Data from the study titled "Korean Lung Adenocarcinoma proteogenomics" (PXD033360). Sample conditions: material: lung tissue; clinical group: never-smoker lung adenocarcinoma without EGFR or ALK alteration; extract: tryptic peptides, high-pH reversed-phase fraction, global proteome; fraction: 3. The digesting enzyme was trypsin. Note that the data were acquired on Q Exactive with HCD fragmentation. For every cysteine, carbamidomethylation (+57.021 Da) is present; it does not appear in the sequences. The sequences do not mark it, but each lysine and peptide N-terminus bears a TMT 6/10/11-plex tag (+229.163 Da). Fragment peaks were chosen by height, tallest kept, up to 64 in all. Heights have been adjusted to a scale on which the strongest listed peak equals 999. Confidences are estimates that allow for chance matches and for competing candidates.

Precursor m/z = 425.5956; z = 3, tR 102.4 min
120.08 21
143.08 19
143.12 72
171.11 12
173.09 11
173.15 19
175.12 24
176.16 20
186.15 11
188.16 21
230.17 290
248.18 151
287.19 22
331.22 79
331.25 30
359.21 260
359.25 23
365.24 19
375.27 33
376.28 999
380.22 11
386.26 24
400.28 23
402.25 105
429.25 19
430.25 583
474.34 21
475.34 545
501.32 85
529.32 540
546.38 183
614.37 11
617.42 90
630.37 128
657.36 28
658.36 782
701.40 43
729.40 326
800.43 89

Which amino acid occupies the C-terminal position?
That is lysine (K).

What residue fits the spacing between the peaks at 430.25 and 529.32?
The distance between the peaks is 99.07, which fits the residue mass of valine (V), 99.07.

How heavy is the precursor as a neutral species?
Multiplying (m/z − 1.00728) by 3 gives a neutral mass of 1273.765 Da.

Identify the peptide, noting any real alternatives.
EAVEAAVK
Confidence in the match: 99%
Lower-ranked matches: -

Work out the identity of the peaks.
int AA: 143.08
int AV-28: 143.12
int AV: 171.11
tag ion: 230.17
a(1): 331.22
b(1): 359.21
y(1)-17: 359.25
y(1): 376.28
a(2): 402.25
b(2): 430.25
y(2): 475.34
a(3): 501.32
b(3): 529.32
y(3): 546.38
y(4): 617.42
a(4): 630.37
b(4): 658.36
a(5): 701.40
b(5): 729.40
b(6): 800.43

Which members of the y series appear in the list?
y1, y2, y3 and y4.

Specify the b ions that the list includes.
b1, b2, b3, b4, b5 and b6.